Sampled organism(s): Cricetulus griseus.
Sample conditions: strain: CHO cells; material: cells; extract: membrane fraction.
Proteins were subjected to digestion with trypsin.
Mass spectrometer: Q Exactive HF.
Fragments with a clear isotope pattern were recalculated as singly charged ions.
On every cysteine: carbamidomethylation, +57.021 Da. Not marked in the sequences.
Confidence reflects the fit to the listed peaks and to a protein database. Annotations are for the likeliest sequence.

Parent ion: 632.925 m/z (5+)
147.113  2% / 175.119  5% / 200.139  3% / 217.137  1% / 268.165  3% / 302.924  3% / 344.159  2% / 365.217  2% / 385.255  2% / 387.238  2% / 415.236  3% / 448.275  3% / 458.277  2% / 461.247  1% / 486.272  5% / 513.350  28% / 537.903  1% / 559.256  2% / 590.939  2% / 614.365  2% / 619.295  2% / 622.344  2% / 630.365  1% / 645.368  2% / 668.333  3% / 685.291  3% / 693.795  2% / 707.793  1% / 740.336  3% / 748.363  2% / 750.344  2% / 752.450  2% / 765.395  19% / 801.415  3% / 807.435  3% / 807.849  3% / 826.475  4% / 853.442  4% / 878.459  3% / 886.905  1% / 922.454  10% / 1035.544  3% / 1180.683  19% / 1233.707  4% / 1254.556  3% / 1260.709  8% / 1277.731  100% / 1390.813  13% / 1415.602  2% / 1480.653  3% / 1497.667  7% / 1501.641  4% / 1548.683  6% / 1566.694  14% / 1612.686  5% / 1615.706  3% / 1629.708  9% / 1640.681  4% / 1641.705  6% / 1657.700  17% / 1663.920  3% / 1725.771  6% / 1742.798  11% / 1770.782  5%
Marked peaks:
175.119  y1
385.255  y3
513.350  y4
365.217  y6 2+
826.475  y7
1180.683  y10
1277.731  y11
1390.813  y12
752.450  y13 2+
1663.920  y14
1260.709  y22 2+
1497.667  b15
1657.700  b16
1770.782  b17
630.365  y11-H2O 2+
1480.653  b15-NH3
740.336  b15-H2O 2+
1640.681  b16-NH3
1629.708  a16
1742.798  a17
668.333  internal PTRPTD
Potential peptides:
1. KDGSASGTTLLEALDCILPPTRPTDKPLR with a calcium ion in place of two protons (+37.947 Da); the site is not settled (40%)
Observed mass: 3159.589 Da